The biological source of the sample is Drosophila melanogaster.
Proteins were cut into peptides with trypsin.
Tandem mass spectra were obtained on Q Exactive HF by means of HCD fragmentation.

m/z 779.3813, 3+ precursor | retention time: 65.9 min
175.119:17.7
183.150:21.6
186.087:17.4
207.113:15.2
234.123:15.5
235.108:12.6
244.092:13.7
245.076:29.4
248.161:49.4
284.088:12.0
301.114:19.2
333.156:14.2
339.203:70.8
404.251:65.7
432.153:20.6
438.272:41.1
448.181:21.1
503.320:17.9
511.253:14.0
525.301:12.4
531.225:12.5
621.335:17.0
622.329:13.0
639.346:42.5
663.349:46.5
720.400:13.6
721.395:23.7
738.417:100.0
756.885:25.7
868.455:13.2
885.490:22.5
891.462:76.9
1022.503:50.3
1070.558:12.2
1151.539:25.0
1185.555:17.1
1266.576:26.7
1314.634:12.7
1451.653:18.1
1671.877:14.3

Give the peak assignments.
183.150 is a2 | 186.087 is int(GQ) | 244.092 is int(QD) | 245.076 is int(DE) | 248.161 is y2 | 301.114 is int(GQD) | 333.156 is int(FGQ) | 339.203 is b3 | 404.251 is y4 | 432.153 is int(DC(cam)VG) | 438.272 is b4 | 448.181 is int(FGQD) | 503.320 is y5 | 525.301 is b5 | 621.335 is b6-H2O | 639.346 is b6 | 663.349 is y6 | 720.400 is b7-H2O | 721.395 is b7-NH3 | 738.417 is b7 | 868.455 is b8-NH3 | 885.490 is b8 | 891.462 is y8 | 1022.503 is y9 | 1070.558 is b10 | 1151.539 is y10 | 1266.576 is y11 | 1314.634 is b12 | 1451.653 is y13

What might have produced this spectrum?
PIQVSNVFGQDEMIDC(cam)VGVTK (high)